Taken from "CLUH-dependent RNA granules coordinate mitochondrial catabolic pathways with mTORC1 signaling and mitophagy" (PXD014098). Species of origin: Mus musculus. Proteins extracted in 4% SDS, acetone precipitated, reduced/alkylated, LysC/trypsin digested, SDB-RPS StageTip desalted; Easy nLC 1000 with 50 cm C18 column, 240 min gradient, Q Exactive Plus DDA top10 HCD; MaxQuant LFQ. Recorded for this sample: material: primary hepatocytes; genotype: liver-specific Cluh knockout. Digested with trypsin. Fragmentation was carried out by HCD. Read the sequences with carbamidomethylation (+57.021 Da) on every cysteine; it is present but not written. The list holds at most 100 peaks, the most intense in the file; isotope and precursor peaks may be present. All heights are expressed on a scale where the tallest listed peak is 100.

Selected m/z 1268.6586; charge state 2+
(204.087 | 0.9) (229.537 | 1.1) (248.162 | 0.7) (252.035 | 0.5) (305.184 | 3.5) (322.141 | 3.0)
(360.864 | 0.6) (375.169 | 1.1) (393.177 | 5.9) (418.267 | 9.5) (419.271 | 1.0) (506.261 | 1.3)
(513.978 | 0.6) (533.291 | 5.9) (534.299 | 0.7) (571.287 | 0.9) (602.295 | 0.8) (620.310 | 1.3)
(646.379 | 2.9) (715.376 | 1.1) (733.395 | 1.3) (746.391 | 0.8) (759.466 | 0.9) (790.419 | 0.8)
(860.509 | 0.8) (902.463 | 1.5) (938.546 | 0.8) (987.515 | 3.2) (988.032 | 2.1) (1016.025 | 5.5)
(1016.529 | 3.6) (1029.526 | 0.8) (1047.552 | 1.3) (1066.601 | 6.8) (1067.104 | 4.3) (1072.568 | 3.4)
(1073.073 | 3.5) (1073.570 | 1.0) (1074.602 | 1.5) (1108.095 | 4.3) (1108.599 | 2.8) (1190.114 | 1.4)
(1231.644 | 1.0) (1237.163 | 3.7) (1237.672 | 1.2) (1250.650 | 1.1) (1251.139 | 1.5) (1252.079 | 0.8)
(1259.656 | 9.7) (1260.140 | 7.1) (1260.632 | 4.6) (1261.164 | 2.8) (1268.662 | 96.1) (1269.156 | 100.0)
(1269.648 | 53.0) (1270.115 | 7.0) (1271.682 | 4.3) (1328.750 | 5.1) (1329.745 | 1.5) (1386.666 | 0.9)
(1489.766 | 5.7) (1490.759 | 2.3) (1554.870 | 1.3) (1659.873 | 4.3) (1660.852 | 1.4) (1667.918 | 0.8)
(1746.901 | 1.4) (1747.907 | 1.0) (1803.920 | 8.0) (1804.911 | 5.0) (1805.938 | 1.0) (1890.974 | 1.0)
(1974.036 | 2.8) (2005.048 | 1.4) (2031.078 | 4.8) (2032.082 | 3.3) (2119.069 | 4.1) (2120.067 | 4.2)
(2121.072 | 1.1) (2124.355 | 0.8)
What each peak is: 248.162 = y2 | 305.184 = y3 | 418.267 = y4 | 533.291 = y5 | 646.379 = y6 | 759.466 = y7 | 860.509 = y8 | 1489.766 = y13 | 1659.873 = y15 | 1746.901 = y16 | 1803.920 = y17 | 902.463 = y17 2+ | 1974.036 = y19 | 987.515 = y19 2+ | 2031.078 = y20 | 1016.025 = y20 2+ | 1072.568 = y21 2+ | 1108.095 = y22 2+ | 322.141 = b3 | 393.177 = b4 | 506.261 = b5 | 620.310 = b7 | 733.395 = b8 | 790.419 = b9 | 1047.552 = b12 | 2119.069 = b21 | 375.169 = b4-H2O | 602.295 = b7-H2O | 715.376 = b8-H2O | 1029.526 = b12-H2O | 1259.656 = precursor-H2O 2+ | 1260.140 = precursor-NH3 2+ | 1268.662 = precursor 2+ | 419.271 = y4 iso1 | 534.299 = y5 iso1 | 1016.529 = y20 2+ iso1 | 1073.073 = y21 2+ iso1 | 1073.570 = y21 2+ iso2 | 1108.599 = y22 2+ iso1 | 1260.632 = precursor-NH3 2+ iso1 | 1269.156 = precursor 2+ iso1 | 1269.648 = precursor 2+ iso2 | 1490.759 = y13 iso1 | 1747.907 = y16 iso1 | 1804.911 = y17 iso1 | 2032.082 = y20 iso1 | 2120.067 = b21 iso1 | 2121.072 = b21 iso2
Sequence: SAYALGGLGSGICPN[+0.9840]KETLIDLGTK
Estimated probability: 90%
Theoretical neutral mass: 2535.2891 Da
Share of listed intensity explained: 87%
Cleavages seen: 16 of 24
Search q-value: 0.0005
Source protein: Carbamoyl-phosphate synthase [ammonia], mitochondrial (Cps1, Q8C196)
Position in protein: 588-612
Species: Mus musculus
Observed mass: 2535.303 Da
Residues whose order the peaks leave open: S1-Y3, G11-I12, C13-E17, T24-K25